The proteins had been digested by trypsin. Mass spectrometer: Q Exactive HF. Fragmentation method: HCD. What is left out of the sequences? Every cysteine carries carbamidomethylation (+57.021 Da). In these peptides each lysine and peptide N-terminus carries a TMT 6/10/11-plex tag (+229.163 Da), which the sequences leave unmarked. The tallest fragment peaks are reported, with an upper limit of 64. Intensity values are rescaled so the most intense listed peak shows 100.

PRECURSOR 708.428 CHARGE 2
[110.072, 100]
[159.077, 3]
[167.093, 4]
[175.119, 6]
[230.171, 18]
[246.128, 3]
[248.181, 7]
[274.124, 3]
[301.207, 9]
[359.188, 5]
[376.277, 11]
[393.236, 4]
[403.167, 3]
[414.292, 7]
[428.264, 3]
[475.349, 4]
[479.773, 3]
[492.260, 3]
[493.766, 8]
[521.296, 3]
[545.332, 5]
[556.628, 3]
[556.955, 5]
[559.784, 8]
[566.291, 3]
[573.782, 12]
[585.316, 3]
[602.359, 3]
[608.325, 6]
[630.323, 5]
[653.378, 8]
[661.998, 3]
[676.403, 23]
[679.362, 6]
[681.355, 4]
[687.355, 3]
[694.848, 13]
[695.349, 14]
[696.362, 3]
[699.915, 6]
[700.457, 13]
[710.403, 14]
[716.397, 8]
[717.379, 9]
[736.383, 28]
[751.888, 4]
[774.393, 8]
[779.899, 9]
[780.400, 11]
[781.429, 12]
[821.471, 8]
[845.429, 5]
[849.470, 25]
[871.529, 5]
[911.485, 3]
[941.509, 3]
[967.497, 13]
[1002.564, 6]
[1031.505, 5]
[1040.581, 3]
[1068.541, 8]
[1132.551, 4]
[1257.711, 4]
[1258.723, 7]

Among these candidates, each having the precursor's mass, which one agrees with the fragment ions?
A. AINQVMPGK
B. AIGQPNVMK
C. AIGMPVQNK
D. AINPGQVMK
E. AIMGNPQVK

E, i.e. AIMGNPQVK. Matched fragment ions of the b and y series: 5 for A, 5 for B, 6 for C, 5 for D and 12 for E.

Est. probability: 0.99
Peaks accounted for: 230.17: whole tag, 301.21: b1, 376.28: y1, 414.29: b2, 475.35: y2, 545.33: b3, 602.36: b4, 699.92: prec-NH3 2+, 700.46: y4, 716.40: b5, 871.53: y6, 941.51: b7, 1002.56: y7, 1040.58: b8